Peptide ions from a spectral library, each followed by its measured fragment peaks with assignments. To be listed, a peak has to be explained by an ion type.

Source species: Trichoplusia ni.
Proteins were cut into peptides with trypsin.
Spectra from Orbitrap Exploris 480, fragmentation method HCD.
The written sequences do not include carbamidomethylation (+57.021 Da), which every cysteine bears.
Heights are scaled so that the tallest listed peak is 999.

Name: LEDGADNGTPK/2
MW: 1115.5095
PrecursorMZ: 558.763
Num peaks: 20
129.103 98 y1-H2O
130.086 38 y1-NH3
147.112 66 y1
215.139 999 a2
226.155 96 y2-H2O
243.134 464 b2
244.093 46 internal-DGA
244.165 449 y2
345.213 60 y3
358.160 48 b3
384.224 47 y4-H2O
402.237 31 y4
516.278 124 y5
631.306 170 y6
702.340 50 y7
759.364 319 y8
856.375 191 y9-H2O
874.389 865 y9
985.426 146 y10-H2O
1003.432 290 y10
Assignment confidence: very strong, 99%

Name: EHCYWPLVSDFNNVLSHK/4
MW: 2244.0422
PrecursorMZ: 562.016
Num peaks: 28
120.081 999 F immonium
129.102 115 y1-H2O
136.076 786 Y immonium
147.113 116 y1
159.091 891 W immonium
183.149 359 internal-PL-CO
211.144 345 internal-PL
249.097 130 b2-H2O
267.109 209 b2
284.172 195 y2
327.203 93 internal-NVL
371.203 248 y3
388.644 125 b5^2+
409.128 169 b3-H2O
427.139 317 b3
484.288 314 y4
572.190 110 b4-H2O
580.787 209 y10^2+
583.353 104 y5
590.203 277 b4
659.340 512 internal-PLVSDF
697.397 152 y6
748.286 100 a5
776.282 350 b5
811.442 160 y7
1073.544 110 y9
1160.569 272 y10
1259.629 120 y11
Assignment confidence: very strong, 99%

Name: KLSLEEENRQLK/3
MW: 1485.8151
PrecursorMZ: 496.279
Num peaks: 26
129.102 999 y1-H2O
130.086 179 y1-NH3
147.113 272 y1
173.128 366 internal-LS-CO
183.113 77 internal-LS-H2O
201.123 166 internal-LS
216.098 284 internal-EN-CO
225.160 56 b2-NH3
243.134 52 internal-LE
244.093 57 internal-EN
260.196 46 y2
329.704 106 y5^2+
458.746 72 y7^2+
490.602 215 precursor-NH3^3+
514.261 115 y8-H2O^2+
523.268 132 y8^2+
550.288 55 b9^2+
579.810 134 y9^2+
614.321 127 b10^2+
623.325 823 y10^2+
658.402 67 y5
670.860 60 b11^2+
679.867 595 y11^2+
787.444 116 y6
916.484 163 y7
1045.530 285 y8
Assignment confidence: very strong, 99%

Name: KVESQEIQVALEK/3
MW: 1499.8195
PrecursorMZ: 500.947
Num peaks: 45
129.102 274 y1-H2O
130.086 80 y1-NH3
147.113 219 y1
157.133 61 internal-AL-CO
171.113 77 internal-VA
185.128 73 internal-AL
200.139 57 internal-QV-CO
215.139 44 internal-EI-CO
216.098 65 internal-SQ
228.134 64 internal-QV
228.170 49 b2
242.150 75 internal-IQ
243.134 70 internal-EI
258.108 64 internal-QE
258.144 224 y2-H2O
276.155 270 y2
284.197 57 internal-VAL
299.171 135 internal-QVA
335.200 117 y6-H2O^2+
339.203 50 b3-H2O
345.141 121 internal-ESQ
351.177 47 b6^2+
357.213 190 b3
389.239 259 y3
412.255 49 internal-IQVA
426.234 47 b4-H2O
444.245 71 b4
460.276 524 y4
474.182 105 internal-ESQE
554.293 79 b5-H2O
555.277 99 b5-NH3
559.345 533 y5
572.303 320 b5
669.393 152 y6-H2O
670.378 536 y6-NH3
673.353 110 a6
683.335 133 b6-H2O
684.321 160 b6-NH3
687.403 615 y6
701.346 999 b6
786.439 42 a7
800.488 147 y7
814.430 153 b7
929.529 47 y8
942.488 91 b8
Assignment confidence: very strong, 99%

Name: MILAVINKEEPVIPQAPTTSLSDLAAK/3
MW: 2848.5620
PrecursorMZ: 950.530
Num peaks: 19
129.102 96 y1-H2O
147.113 118 y1
217.137 230 a2
245.131 254 b2
297.155 645 internal-PQA
358.216 119 b3
429.253 158 b4
528.321 223 b5
552.301 102 y11^2+
619.845 116 b11^2+
700.375 645 y14^2+
905.501 111 y9
1012.589 114 b9
1103.594 999 y11
1141.627 489 b10
1174.633 427 y12
1337.751 273 b12
1399.742 895 y14
1450.833 354 b13
Assignment confidence: very strong, 99%

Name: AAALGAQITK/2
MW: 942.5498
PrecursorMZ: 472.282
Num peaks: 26
129.066 53 internal-GA
129.102 150 y1-H2O
130.086 75 y1-NH3
143.081 806 b2
147.113 104 y1
157.133 226 internal-AL-CO
185.128 83 internal-AL
200.103 38 internal-AQ
214.118 552 b3
242.150 47 internal-QI
248.160 155 y2
257.124 230 internal-GAQ
299.208 51 a4
313.187 41 internal-AQI
327.203 25 b4
361.245 73 y3
365.727 53 y7^2+
370.207 121 internal-LGAQ
401.245 22 y8^2+
428.252 19 y9-NH3^2+
489.303 69 y4
560.341 78 y5
617.361 999 y6
730.445 358 y7
801.483 402 y8
872.522 27 y9
Assignment confidence: very strong, 99%